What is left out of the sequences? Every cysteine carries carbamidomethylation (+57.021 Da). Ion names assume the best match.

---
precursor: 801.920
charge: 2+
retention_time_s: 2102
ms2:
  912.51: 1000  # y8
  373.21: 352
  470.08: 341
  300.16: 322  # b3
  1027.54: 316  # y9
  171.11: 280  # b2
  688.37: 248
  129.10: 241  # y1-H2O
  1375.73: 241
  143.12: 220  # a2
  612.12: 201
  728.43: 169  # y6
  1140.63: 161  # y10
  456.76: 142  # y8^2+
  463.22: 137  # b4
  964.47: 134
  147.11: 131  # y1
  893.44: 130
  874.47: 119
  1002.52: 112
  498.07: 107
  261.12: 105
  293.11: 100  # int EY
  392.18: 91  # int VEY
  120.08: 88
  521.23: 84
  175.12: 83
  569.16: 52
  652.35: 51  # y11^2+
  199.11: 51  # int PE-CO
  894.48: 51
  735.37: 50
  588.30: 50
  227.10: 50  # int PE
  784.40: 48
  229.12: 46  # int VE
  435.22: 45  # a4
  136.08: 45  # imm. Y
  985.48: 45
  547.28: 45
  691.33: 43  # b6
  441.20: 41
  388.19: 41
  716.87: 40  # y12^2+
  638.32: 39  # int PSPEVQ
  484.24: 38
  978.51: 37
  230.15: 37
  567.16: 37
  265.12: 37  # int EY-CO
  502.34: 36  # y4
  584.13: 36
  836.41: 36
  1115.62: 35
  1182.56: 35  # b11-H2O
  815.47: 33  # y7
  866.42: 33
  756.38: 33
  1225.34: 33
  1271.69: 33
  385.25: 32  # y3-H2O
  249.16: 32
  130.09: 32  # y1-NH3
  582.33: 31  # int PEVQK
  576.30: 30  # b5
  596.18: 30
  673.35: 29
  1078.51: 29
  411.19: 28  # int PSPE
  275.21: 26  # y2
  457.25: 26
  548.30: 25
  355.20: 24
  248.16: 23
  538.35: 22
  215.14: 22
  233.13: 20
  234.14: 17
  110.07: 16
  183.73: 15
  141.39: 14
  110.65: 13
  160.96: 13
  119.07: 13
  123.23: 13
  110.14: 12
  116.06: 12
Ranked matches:
- AVEYLDPSPEVQKK | probable
Modified residues: none | Chemical formula: C72H115N17O24 | Calculated mass: 1601.8301 Da | Intensity explained: 53% | Precursor neutral mass: 1601.825 Da | Residues the ladder does not order: A1-V2, P9-E10, V11-Q12

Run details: The sample was taken from Homo sapiens. Fragmentation was carried out by HCD.